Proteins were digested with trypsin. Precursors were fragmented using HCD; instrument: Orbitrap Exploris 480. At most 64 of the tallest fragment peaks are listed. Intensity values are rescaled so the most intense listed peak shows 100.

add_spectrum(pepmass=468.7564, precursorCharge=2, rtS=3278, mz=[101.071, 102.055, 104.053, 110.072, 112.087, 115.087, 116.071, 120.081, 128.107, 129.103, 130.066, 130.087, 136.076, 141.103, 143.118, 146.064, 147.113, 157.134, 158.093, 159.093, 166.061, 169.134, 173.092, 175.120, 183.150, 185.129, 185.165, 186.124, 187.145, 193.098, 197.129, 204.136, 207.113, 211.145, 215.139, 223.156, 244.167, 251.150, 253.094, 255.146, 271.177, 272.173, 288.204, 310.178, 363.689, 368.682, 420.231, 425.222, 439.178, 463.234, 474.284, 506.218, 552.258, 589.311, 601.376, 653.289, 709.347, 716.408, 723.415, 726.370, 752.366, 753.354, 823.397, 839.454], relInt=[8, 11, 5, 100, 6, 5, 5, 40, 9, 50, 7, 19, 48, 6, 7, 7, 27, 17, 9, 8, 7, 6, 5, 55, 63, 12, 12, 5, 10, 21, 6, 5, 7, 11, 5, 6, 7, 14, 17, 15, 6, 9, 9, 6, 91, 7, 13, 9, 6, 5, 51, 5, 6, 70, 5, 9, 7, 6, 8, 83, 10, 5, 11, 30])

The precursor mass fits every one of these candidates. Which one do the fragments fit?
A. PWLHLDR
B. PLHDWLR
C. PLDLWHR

B; PLHDWLR.

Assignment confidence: 99%
Fragment ions:
110.072 immonium H
363.689 y5^2
726.370 y5
589.311 y4
183.150 a2
175.120 y1
474.284 y3
839.454 y6
253.094 int. HD
251.150 int. LH
420.231 y6^2
211.145 b2
158.093 y1-NH3
288.204 y2
159.093 immonium W
709.347 y5-NH3
112.087 immonium R-NH3
223.156 int. LH-CO
271.177 y2-NH3
552.258 int. LHDW
463.234 b4